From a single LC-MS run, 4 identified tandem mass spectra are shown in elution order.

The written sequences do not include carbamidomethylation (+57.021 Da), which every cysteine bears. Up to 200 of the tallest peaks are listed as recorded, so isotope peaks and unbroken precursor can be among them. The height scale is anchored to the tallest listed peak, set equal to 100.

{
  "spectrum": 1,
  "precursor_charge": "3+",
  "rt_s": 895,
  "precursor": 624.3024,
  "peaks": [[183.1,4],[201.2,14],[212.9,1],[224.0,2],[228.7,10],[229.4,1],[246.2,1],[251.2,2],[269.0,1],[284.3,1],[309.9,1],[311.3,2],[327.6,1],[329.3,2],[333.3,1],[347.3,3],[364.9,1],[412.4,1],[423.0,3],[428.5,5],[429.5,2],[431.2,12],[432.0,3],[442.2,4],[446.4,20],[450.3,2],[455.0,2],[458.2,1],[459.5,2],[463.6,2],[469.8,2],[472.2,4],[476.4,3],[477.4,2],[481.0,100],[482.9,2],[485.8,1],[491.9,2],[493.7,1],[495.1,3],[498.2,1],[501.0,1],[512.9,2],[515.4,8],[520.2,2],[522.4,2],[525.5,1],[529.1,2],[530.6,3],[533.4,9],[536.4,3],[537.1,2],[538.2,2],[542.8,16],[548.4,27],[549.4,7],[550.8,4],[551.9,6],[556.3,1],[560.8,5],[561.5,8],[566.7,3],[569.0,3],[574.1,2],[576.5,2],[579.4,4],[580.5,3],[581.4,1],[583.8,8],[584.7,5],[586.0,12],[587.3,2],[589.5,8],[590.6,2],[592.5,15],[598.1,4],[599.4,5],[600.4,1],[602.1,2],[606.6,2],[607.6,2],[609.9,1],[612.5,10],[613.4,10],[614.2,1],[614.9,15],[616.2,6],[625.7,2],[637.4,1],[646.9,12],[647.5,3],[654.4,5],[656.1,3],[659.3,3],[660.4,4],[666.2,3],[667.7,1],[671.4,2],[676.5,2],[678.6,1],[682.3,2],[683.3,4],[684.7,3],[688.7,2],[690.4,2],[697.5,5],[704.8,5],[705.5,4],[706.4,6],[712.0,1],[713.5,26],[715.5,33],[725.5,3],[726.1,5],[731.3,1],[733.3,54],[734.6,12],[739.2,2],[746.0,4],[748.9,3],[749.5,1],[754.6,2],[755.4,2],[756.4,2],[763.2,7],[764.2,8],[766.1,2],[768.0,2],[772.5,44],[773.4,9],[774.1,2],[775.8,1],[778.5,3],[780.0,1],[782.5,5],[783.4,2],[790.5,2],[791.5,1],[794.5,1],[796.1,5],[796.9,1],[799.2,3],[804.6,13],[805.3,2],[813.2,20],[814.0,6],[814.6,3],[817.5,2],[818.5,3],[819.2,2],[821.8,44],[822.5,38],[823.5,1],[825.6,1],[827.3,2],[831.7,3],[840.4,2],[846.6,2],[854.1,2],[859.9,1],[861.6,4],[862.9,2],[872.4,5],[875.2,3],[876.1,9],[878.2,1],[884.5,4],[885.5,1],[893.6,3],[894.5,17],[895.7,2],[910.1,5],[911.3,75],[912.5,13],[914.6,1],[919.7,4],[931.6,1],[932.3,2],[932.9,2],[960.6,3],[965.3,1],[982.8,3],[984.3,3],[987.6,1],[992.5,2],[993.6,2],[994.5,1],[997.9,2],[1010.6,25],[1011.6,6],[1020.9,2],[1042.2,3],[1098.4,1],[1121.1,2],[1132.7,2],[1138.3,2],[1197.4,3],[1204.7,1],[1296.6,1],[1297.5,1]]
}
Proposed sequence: DIVNHCGDVKGDDVTVK [firm]
Elemental formula: C77H127N23O29S | Calculated mass: 1869.8891 Da
Identified fragments: 201.2 (a2), 347.3 (y3), 431.2 (y8 2+), 442.2 (b4), 446.4 (y4), 481.0 (y9 2+), 548.4 (y15 3+), 586.0 (y16 3+), 646.9 (y12 2+ or b12-H2O 2+), 713.5 (b13 2+), 715.5 (y13 2+), 733.3 (y7), 739.2 (b6), 772.5 (y14 2+), 813.2 (b15 2+ or y15-H2O 2+), 821.8 (y15 2+), 911.3 (b8), 912.5 (b8 isotope), 960.6 (y9), 1010.6 (b9), 1011.6 (b9 isotope)

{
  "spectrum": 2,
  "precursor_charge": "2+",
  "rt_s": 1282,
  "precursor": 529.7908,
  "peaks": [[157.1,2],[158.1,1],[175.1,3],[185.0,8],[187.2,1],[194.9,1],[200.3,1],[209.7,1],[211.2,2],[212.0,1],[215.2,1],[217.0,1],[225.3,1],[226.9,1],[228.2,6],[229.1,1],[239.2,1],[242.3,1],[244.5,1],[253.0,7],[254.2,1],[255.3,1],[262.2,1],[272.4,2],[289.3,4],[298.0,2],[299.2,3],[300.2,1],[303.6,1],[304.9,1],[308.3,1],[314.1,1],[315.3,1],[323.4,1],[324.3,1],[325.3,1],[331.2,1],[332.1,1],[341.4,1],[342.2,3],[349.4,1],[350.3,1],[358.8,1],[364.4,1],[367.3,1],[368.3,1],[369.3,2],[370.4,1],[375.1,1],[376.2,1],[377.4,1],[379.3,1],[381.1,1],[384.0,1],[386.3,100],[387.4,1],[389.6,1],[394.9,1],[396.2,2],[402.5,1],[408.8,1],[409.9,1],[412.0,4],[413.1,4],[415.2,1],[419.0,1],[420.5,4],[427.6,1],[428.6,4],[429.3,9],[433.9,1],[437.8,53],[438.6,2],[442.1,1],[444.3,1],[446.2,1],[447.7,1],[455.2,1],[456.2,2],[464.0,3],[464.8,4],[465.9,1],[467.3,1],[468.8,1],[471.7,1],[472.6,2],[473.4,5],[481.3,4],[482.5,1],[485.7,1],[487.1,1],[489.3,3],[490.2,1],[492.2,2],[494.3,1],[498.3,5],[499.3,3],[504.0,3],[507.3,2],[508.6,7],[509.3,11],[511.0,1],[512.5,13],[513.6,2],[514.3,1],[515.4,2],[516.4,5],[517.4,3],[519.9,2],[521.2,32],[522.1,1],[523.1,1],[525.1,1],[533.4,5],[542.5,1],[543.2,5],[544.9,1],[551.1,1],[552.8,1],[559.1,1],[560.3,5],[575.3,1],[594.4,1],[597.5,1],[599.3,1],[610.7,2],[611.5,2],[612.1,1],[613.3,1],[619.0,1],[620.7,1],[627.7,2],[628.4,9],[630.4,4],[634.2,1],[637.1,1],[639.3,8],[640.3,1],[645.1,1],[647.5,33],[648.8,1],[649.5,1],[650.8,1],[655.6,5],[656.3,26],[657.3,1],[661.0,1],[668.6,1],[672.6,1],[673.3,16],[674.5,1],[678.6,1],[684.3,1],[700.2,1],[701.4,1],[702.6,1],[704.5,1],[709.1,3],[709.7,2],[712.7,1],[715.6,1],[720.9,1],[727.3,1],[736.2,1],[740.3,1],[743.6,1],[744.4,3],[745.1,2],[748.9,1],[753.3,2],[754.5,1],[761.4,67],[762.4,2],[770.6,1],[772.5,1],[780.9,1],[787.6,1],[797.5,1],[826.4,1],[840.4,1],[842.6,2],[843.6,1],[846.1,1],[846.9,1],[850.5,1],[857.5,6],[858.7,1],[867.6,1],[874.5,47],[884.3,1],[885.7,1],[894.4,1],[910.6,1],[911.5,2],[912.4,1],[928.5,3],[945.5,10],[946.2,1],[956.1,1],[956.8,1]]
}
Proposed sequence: IAINNFPNR [firm]
Elemental formula: C47H75N15O13 | Calculated mass: 1057.5669 Da
Identified fragments: 175.1 (y1), 289.3 (y2), 386.3 (y3), 387.4 (y3 isotope), 437.8 (y7 2+), 473.4 (y8 2+), 498.3 (a5), 509.3 (b5-NH3), 521.2 (prec-H2O 2+), 533.4 (y4), 630.4 (y5-NH3), 647.5 (y5), 656.3 (b6-NH3), 657.3 (b6-NH3 isotope), 673.3 (b6), 674.5 (b6 isotope), 744.4 (y6-NH3), 761.4 (y6), 762.4 (y6 isotope), 857.5 (y7-NH3), 858.7 (y7-NH3 isotope), 874.5 (y7), 928.5 (y8-NH3), 945.5 (y8)

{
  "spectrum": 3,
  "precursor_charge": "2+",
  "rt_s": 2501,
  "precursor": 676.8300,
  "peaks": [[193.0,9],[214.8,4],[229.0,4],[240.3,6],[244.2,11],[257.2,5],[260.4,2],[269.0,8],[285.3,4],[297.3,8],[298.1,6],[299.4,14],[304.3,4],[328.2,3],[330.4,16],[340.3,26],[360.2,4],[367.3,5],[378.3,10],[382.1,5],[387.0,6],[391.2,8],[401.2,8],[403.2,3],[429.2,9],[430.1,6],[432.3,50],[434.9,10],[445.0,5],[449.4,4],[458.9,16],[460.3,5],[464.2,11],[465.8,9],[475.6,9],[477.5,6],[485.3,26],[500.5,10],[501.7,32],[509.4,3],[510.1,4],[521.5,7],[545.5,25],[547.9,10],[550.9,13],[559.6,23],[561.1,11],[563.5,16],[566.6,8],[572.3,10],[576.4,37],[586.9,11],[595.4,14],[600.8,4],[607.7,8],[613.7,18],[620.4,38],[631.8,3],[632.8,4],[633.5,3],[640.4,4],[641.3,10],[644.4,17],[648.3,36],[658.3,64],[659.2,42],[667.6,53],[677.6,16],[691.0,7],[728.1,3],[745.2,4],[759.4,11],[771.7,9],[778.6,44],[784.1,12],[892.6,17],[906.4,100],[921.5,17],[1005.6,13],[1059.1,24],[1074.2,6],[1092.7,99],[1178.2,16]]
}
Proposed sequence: MESVFDVLQER [firm]
Elemental formula: C58H93N15O20S | Calculated mass: 1351.6442 Da
Identified fragments: 304.3 (y2), 330.4 (b3-H2O), 429.2 (b4-H2O), 432.3 (y3), 545.5 (y4), 576.4 (b5-H2O), 644.4 (y5), 667.6 (prec-H2O 2+), 759.4 (y6), 906.4 (y7), 921.5 (b8), 1005.6 (y8), 1092.7 (y9)

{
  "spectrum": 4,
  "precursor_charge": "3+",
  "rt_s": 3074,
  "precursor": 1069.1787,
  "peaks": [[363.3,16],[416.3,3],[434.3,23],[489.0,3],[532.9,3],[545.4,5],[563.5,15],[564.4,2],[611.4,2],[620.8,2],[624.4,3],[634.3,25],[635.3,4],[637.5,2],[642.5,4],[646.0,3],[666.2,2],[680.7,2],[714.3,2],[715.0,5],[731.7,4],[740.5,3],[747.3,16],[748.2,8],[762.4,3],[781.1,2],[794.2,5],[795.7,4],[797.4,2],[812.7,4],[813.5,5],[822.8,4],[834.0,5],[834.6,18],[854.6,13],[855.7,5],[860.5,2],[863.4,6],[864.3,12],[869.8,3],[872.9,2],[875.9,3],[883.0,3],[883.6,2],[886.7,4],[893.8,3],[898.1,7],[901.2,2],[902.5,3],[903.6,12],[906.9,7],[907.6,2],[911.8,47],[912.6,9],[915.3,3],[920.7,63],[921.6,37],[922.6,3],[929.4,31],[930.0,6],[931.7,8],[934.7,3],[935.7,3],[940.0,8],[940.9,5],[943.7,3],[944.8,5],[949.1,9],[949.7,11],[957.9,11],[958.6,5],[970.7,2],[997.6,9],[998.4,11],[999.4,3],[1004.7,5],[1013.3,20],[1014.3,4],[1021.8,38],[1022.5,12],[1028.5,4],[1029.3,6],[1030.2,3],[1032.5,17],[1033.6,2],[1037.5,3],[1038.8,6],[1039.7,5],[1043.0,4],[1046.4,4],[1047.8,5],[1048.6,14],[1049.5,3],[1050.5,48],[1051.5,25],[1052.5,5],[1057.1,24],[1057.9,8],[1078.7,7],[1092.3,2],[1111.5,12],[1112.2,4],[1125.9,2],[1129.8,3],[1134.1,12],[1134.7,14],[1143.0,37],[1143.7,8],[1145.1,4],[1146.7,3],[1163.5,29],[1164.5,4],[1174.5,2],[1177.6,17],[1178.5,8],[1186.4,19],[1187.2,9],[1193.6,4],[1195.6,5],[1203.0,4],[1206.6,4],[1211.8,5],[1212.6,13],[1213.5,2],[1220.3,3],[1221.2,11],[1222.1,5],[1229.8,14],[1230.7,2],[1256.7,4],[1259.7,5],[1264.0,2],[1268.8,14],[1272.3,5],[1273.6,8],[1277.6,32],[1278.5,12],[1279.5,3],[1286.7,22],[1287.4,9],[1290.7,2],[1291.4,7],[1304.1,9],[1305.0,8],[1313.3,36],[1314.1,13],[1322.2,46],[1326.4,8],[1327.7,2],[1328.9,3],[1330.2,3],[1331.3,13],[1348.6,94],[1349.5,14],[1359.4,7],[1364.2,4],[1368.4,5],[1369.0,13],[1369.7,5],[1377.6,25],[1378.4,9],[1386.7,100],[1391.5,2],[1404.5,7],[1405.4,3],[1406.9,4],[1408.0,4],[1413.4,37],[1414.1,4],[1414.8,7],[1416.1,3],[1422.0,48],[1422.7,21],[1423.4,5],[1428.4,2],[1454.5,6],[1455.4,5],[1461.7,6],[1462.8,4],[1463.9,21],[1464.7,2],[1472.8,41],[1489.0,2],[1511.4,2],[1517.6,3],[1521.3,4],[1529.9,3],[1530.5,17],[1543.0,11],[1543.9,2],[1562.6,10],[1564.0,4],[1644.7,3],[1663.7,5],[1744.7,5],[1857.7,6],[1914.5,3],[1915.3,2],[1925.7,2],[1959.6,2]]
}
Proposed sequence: DNIQHADGFLTNSETTLGQIESSLAEATDK [firm]
Elemental formula: C134H213N37O54 | Calculated mass: 3204.5059 Da
Identified fragments: 363.3 (y3), 434.3 (y4), 563.5 (y5), 564.4 (y5 isotope), 634.3 (y6), 635.3 (y6 isotope), 747.3 (y7), 748.2 (y7 isotope), 834.6 (y8), 920.7 (b17-H2O 2+), 929.4 (b17 2+), 957.9 (b18 2+), 997.6 (y19 2+), 998.4 (b9), 999.4 (b9 isotope), 1021.8 (b19 2+), 1032.5 (y10-H2O), 1033.6 (y10-H2O isotope), 1050.5 (y10), 1051.5 (y10 isotope), 1111.5 (b10), 1134.1 (b21-H2O 2+), 1143.0 (b21 2+), 1163.5 (y11), 1164.5 (y11 isotope), 1177.6 (b22-H2O 2+), 1186.4 (b22 2+), 1212.6 (b11), 1213.5 (b11 isotope), 1221.2 (b23-H2O 2+), 1229.8 (b23 2+), 1277.6 (b24-H2O 2+), 1286.7 (b24 2+), 1313.3 (b25-H2O 2+), 1322.2 (b25 2+), 1326.4 (b12), 1348.6 (y13), 1349.5 (y13 isotope), 1377.6 (b26-H2O 2+), 1386.7 (b26 2+), 1413.4 (b27-H2O 2+ or b13), 1422.0 (b27 2+), 1461.7 (y14), 1462.8 (y14 isotope), 1463.9 (b28-H2O 2+), 1472.8 (b28 2+), 1530.5 (b29 2+), 1562.6 (y15), 1663.7 (y16), 1744.7 (b16)

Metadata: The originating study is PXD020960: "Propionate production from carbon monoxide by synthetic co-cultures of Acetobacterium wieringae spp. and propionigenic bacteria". The study covers Acetobacterium wieringae and Anaerotignum neopropionicum DSM 3847. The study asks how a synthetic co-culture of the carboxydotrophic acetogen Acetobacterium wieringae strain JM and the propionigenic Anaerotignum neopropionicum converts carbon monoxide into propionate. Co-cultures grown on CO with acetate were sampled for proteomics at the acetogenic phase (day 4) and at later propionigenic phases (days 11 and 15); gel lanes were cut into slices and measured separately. Sample details: strain: Acetobacterium wieringae strain JM + Anaerotignum neopropionicum DSM 3847; material: cell pellet; treatment: carbon monoxide with 20 mM acetate; medium: basal medium with 1 mM formate, 0.1 g/L yeast extract, 20 mM acetate, CO/N2/CO2 (50:30:20) headspace; time: day 4; extract: SDS lysate, in-gel trypsin digest; fraction: gel slice 2. Digestion: trypsin. Measured on LTQ Orbitrap (CID). Expect fragment mass errors of up to 0.5 m/z.